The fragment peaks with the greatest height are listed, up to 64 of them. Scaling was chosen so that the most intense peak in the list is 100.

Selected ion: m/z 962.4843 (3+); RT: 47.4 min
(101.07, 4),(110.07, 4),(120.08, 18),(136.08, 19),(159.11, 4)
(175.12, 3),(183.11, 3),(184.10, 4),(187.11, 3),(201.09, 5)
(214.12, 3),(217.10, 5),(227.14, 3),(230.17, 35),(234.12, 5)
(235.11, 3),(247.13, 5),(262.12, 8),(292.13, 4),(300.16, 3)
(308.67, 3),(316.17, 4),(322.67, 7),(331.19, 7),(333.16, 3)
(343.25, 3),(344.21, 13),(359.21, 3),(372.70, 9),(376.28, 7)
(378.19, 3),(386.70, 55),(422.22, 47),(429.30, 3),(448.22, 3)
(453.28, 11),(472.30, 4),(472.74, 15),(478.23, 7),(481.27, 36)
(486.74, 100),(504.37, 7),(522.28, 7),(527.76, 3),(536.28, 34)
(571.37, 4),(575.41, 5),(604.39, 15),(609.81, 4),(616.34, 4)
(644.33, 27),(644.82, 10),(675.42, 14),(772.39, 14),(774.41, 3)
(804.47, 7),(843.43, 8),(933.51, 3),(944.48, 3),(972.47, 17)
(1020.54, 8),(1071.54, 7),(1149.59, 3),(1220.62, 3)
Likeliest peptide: [TMT6plex]-NHYQAEVFSVNFAESEEAK[Succinyl]K[TMT6plex] (probable, 90%)
Mods: a TMT 6/10/11-plex tag on the N-terminus, succinylation on K19 and a TMT 6/10/11-plex tag on K20 | Elemental formula: C123[13C]8H195N29[15N]2O42 | Calculated monoisotopic mass: 2884.4285 Da | Precursor mass error: +0.9 ppm | Share of listed intensity explained: 85% | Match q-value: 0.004 | Precursor neutral mass: 2884.431 Da
Fragment ions:
- 486.74: b6²⁺
- 386.70: b4²⁺
- 422.22: b5²⁺
- 481.27: b2
- 230.17: cleaved tag
- 536.28: b7²⁺
- 644.33: b3
- 136.08: immonium Y
- 120.08: immonium F
- 972.47: b6
- 604.39: y2
- 675.42: y3
- 772.39: b4
- 344.21: b1
- 453.28: a2
- 843.43: b5
- 262.12: int NF
- 1020.54: y6
- 1071.54: b7
- 804.47: y4
- 376.28: y1
- 478.23: b6-NH3²⁺
- 322.67: b3²⁺
- 201.09: int AE
- 234.12: int NF-CO
- 217.10: int FS-H2O
- 616.34: a3
- 159.11: int SV-CO
- 609.81: b8²⁺
- 101.07: immonium Q
- 110.07: immonium H
- 292.13: int YQ
- 448.22: int FSVN
- 333.16: int NFA
- 235.11: int FS
- 214.12: int VN
- 527.76: b7-NH3²⁺
- 378.19: b4-NH3²⁺
- 187.11: int SV
- 300.16: int AK[Succinyl]
- 1149.59: y7
- 933.51: y5
- 1220.62: y8
- 944.48: a6

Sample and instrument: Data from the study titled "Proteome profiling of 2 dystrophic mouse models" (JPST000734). The sample originates from Mus musculus. Experimental condition: strain: C57BL/6 background; material: tibialis anterior muscle; health: mixed: healthy and Duchenne muscular dystrophy models; time: 16 weeks of age; multiplexed genotypes: wild type, mdx, mdx52 (3 mice each); fraction: IEF fraction 46. Proteolysis: trypsin. Acquired on Q Exactive with HCD.